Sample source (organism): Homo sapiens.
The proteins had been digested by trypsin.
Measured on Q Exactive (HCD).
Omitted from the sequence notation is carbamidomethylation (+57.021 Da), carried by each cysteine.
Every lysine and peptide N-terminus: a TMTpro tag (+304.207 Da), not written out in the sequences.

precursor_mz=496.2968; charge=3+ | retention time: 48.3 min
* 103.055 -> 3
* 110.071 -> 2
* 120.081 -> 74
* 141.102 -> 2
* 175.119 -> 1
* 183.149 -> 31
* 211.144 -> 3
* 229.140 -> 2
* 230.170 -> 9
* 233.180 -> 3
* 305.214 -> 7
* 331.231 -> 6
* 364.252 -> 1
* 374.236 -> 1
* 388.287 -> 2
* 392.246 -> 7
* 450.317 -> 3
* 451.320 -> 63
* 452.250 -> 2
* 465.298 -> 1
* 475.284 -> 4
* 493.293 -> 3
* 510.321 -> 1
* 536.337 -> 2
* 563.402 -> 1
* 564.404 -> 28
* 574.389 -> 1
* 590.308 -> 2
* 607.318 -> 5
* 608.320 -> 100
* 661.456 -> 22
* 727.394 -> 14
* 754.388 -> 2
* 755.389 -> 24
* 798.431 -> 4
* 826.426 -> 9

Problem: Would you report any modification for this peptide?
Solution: No, nothing to report.

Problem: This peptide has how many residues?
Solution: 8 residues.

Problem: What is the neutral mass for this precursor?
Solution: 1485.869 Da; that is (m/z − 1.00728) times 3.

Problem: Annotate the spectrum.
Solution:
451.320,y1 +K
564.404,y2 +I
661.456,y3 +P
331.231,y3++
392.246,b1 +S
493.293,b2 +T
608.320,b3 +D
755.389,b4 +F
826.426,b5 +A
475.284,b2-H2O
590.308,b3-H2O
364.252,a1
465.298,a2
727.394,a4
798.431,a5
183.149,internal PI-CO
211.144,internal PI
120.081,immonium F
305.214,whole tag

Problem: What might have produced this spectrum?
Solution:
  STDFAPIK, firm

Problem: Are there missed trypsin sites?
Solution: No, none.